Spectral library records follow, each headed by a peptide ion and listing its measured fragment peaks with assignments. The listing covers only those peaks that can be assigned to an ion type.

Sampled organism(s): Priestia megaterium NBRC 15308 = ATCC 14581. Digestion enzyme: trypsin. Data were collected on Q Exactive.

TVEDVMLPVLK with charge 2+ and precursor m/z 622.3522
(86.097, 2%) (Imm-L/I)
(102.056, 1%) (Imm-E)
(104.053, 1%) (Imm-M)
(129.102, 12%) (y1-H2O)
(130.086, 3%) (y1-NH3)
(147.113, 4%) (y1)
(169.133, 6%) (PV-CO internal)
(173.128, 100%) (a2)
(183.113, 2%) (b2-H2O)
(187.108, 1%) (DV-CO internal)
(197.128, 10%) (PV internal)
(201.123, 18%) (b2)
(203.120, 1%) (VM-CO internal)
(215.103, 1%) (DV internal)
(217.136, 1%) (ML-CO internal)
(227.066, 3%) (ED-H2O internal)
(229.118, 2%) (VE internal)
(231.117, 1%) (VM internal)
(242.186, 2%) (y2-H2O)
(245.076, 4%) (ED internal)
(245.130, 1%) (ML internal)
(260.197, 9%) (y2)
(310.212, 6%) (LPV internal)
(326.135, 3%) (VED-H2O internal)
(344.145, 3%) (VED internal)
(346.143, 2%) (DVM internal)
(427.182, 1%) (b4-H2O)
(441.252, 1%) (VMLP internal)
(456.318, 20%) (y4)
(569.401, 4%) (y5)
(700.441, 4%) (y6)
(799.507, 1%) (y7)
(1043.577, 1%) (y9)
Est. probability: 99%